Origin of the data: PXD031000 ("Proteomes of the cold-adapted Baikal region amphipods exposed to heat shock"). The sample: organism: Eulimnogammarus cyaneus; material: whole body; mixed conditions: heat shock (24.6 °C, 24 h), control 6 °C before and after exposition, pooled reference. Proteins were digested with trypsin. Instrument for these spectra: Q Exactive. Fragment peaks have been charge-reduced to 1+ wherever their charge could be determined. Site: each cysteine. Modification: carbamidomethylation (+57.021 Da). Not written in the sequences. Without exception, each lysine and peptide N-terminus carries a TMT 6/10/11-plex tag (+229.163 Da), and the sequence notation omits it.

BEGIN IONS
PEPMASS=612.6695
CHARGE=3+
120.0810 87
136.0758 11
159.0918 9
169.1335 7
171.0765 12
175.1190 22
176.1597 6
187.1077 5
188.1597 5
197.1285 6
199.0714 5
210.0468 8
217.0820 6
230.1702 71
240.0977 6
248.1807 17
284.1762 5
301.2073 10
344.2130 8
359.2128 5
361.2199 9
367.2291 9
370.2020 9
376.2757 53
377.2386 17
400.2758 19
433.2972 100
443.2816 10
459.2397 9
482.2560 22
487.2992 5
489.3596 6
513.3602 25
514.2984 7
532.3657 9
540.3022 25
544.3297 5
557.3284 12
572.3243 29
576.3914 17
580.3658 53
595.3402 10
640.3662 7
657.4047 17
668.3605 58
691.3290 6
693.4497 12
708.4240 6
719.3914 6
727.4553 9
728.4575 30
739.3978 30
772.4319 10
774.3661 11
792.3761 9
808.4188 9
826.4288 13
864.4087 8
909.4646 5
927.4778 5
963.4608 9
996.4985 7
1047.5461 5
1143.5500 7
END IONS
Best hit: FYQASTSELFGK
Probability correct: 99%
Modified residues: only the fixed ones; Theoretical neutral mass: 1834.9871 Da; Mass error: -0.2 ppm; Intensity explained: 55%; Bonds covered: 10 of 11; Neutral mass: 1834.987 Da
Annotated peaks:
376.28 y1+
433.30 y2+
580.37 y3+
693.45 y4+
377.24 b1+
540.30 b2+
668.36 b3+
739.40 b4+
826.43 b5+
927.48 b6+
1143.55 b8+
808.42 b5-H2O+
909.46 b6-H2O+
996.50 b7-H2O+
640.37 a3+
199.07 int(SE-H2O)
217.08 int(SE)
120.08 imm F
136.08 imm Y
230.17 cleaved tag